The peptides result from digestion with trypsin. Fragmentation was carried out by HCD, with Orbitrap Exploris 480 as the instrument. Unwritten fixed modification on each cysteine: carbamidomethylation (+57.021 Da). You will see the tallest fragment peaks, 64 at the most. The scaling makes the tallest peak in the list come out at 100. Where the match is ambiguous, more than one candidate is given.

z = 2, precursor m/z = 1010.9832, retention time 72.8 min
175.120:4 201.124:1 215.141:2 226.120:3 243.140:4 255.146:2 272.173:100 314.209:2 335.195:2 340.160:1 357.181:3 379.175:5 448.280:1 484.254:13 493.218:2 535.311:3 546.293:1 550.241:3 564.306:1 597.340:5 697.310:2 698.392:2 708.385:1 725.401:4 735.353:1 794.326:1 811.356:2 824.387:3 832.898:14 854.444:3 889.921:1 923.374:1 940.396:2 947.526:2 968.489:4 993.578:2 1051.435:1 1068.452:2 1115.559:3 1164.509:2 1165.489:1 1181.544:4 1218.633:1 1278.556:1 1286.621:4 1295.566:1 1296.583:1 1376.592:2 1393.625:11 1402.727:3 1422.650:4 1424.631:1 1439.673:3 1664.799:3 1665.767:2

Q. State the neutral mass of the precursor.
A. 2019.952 Da [(m/z − 1.00728) × 2].

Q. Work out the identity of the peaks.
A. 175.12 = y1 | 215.14 = a2 | 226.12 = int PQ | 243.14 = b2 | 255.15 = y2-NH3 | 272.17 = y2 | 357.18 = b3 | 379.18 = int PQH[+15.9949] | 484.25 = y4 | 493.22 = int NPQH[+15.9949] | 550.24 = int PQH[+15.9949]GN | 597.34 = y5 | 697.31 = int PQH[+15.9949]GNF | 725.40 = y6 | 735.35 = b6 | 824.39 = y14-NH3^2+ | 832.90 = y14^2+ | 854.44 = y7 | 889.92 = y15^2+ | 968.49 = y8 | 1115.56 = y9 | 1278.56 = b11-H2O | 1286.62 = y11 | 1296.58 = b11 | 1422.65 = y12-NH3 | 1424.63 = b12 | 1439.67 = y12 | 1664.80 = y14

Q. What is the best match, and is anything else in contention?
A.
- LENPQH[+15.9949]GNFNEQLPDPR, 90%